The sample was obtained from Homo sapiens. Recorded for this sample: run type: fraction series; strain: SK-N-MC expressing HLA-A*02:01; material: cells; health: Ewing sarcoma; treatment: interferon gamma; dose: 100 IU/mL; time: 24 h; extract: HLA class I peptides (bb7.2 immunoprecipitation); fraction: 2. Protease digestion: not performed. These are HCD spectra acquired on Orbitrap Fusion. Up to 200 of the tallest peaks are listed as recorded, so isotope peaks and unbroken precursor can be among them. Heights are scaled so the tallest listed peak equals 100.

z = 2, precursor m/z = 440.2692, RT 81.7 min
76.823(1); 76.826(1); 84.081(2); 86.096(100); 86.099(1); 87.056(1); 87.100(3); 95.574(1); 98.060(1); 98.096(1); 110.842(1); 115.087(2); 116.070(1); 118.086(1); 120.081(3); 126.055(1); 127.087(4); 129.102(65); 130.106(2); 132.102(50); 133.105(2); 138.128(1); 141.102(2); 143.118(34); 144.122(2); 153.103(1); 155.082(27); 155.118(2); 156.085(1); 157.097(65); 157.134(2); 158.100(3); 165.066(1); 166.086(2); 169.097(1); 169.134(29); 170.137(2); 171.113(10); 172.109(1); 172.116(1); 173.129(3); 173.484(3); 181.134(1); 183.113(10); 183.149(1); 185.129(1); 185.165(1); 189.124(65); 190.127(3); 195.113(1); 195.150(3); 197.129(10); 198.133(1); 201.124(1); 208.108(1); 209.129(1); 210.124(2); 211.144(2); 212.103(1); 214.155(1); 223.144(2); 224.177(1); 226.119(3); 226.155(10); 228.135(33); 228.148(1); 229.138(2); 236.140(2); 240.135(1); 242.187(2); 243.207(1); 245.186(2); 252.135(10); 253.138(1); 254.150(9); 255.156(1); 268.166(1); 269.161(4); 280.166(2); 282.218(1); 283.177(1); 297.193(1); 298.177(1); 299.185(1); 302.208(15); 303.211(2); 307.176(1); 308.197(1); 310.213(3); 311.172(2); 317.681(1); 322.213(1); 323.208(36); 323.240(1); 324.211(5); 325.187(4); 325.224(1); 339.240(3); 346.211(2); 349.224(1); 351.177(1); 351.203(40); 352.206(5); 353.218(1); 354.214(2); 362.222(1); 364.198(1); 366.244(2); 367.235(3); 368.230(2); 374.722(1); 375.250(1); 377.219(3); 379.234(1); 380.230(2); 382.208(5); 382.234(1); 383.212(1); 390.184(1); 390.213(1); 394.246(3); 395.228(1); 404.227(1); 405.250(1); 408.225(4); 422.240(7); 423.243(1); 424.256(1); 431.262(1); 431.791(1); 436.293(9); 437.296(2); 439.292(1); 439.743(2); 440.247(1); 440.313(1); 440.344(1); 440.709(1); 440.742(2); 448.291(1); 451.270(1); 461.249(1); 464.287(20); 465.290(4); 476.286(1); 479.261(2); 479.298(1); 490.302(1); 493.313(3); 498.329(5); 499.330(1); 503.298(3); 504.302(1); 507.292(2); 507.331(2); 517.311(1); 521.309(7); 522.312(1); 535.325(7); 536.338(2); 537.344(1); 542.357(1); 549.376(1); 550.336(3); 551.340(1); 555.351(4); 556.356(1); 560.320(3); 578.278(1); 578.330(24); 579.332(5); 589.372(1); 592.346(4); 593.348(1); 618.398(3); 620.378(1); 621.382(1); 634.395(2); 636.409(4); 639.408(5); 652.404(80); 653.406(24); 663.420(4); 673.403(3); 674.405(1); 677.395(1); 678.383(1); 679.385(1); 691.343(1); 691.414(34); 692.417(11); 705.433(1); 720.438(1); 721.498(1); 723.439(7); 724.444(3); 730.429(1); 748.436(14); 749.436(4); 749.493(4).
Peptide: GVAPGPVIGL
How sure: secure, 99%
Runners-up: none
Mods: none
Molecular formula: C41H70N10O11
Monoisotopic mass: 878.5226 Da
Precursor error: +1.5 ppm
Explained intensity: 75%
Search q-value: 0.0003
From protein: SR-related and CTD-associated factor 4 (SCAF4, O95104)
Residues: 833-842
Measured neutral mass: 878.524 Da
Order not shown by the fragments: G1-V2
Fragment annotation: 86.096 is imm L/I | 87.100 is imm L/I M+1 | 127.087 is internal-PG-CO | 129.102 is a2+ | 130.106 is a2+ M+1 | 132.102 is y1+ | 133.105 is y1+ M+1 | 141.102 is internal-AP-CO | 155.082 is internal-PG | 156.085 is internal-PG M+1 | 157.097 is b2+ | 158.100 is b2+ M+1 | 169.097 is internal-AP | 169.134 is internal-PV-CO | 170.137 is internal-PV-CO M+1 | 171.113 is y2-H2O+ | 172.116 is y2-H2O+ M+1 | 189.124 is y2+ | 190.127 is y2+ M+1 | 197.129 is internal-PV | 198.133 is internal-PV M+1 | 210.124 is b3-H2O+ | 226.119 is internal-APG | 228.135 is b3+ | 229.138 is b3+ M+1 | 252.135 is internal-PGP | 253.138 is internal-PGP M+1 | 254.150 is internal-GPV | 255.156 is internal-GPV M+1 | 268.166 is internal-VAP | 297.193 is a4+ | 302.208 is y3+ | 303.211 is y3+ M+1 | 307.176 is b4-H2O+ | 310.213 is internal-PVI | 325.187 is b4+ | 351.203 is internal-PGPV | 352.206 is internal-PGPV M+1 | 354.214 is a5+ | 364.198 is b5-H2O+ | 367.235 is internal-GPVI | 382.208 is b5+ | 383.212 is b5+ M+1 | 431.262 is prec-H2O++ | 451.270 is a6+ | 461.249 is b6-H2O+ | 464.287 is internal-PGPVI | 465.290 is internal-PGPVI M+1 | 479.261 is b6+ | 498.329 is y5+ | 499.330 is y5+ M+1 | 521.309 is internal-PGPVIG | 522.312 is internal-PGPVIG M+1 | 550.336 is a7+ | 551.340 is a7+ M+1 | 555.351 is y6+ | 556.356 is y6+ M+1 | 560.320 is b7-H2O+ | 578.330 is b7+ | 579.332 is b7+ M+1 | 652.404 is y7+ | 653.406 is y7+ M+1 | 663.420 is a8+ | 673.403 is b8-H2O+ | 674.405 is b8-H2O+ M+1 | 691.414 is b8+ | 692.417 is b8+ M+1 | 720.438 is a9+ | 723.439 is y8+ | 724.444 is y8+ M+1 | 730.429 is b9-H2O+ | 748.436 is b9+ | 749.436 is b9+ M+1